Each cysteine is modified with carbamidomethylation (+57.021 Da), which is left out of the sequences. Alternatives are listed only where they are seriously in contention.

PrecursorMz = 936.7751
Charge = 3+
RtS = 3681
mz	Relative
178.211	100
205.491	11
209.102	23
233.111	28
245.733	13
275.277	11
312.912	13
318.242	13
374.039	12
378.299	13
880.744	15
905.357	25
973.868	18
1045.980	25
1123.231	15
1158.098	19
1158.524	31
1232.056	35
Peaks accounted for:
| m/z | ion |
|---|---|
| 209.102 | b2 |
| 233.111 | y2 |
| 905.357 | b7 |
| 1158.524 | b20^2 |
| 1232.056 | b21^2 |
Leading candidate: AHEM(ox)CFIANSVNFPVRAEPEFIVD
Chance of being right: 60%
Close rivals: another sequence or form (prob. 40%)
Observed mass: 2807.303 Da

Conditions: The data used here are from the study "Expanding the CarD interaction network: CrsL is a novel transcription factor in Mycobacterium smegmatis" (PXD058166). Sample from Mycolicibacterium smegmatis. Sample details: material: cells; genotype: ApeB-FLAG; treatment: anhydrotetracycline induction; dose: 10 ng/mL anhydrotetracycline; time: stationary phase (24 h); medium: Middlebrook 7H9 with 0.2% glycerol and 0.05% Tween 80; extract: anti-FLAG immunoprecipitation eluate. The proteins underwent trypsin digestion. Fragmentation: HCD; instrument: Orbitrap Fusion Lumos.